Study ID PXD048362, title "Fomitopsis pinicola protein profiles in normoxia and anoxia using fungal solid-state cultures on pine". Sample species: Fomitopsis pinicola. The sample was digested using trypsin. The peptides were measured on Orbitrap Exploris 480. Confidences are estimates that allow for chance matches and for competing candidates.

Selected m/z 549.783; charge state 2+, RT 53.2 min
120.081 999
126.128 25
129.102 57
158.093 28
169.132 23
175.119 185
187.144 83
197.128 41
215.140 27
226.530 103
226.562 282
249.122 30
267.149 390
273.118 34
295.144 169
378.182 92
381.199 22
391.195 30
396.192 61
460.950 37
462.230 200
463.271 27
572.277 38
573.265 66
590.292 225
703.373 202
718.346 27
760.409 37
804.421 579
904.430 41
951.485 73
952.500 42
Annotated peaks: y1 +R (175.119) | y3 +TD (391.195) | y4 +A (462.230) | y5 +Q (590.292) | y6 +L (703.373) | y7 +T (804.421) | y8 +F (951.485) | b2 +FF (295.144) | b3 +T (396.192) | y1-17 (158.093) | y2-17 (273.118) | y5-18 (572.277) | y5-17 (573.265) | b3-18 (378.182) | a2 (267.149) | internal TL-28 (187.144) | internal TL-18 (197.128) | internal TL (215.140) | internal FT (249.122) | imm(F) (120.081)
Match: FFTLQATDR
Match confidence: 99%
Modifications: none; Chemical formula: C50H75N13O15; Calculated mass: 1097.5506 Da; Matched intensity: 83%; Bond coverage: 7 of 8; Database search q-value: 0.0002; Protein match: Profilin (FOMPIDRAFT_1021623, S8G3B7); Precursor neutral mass: 1097.551 Da; Residues whose order the peaks leave open: T7-D8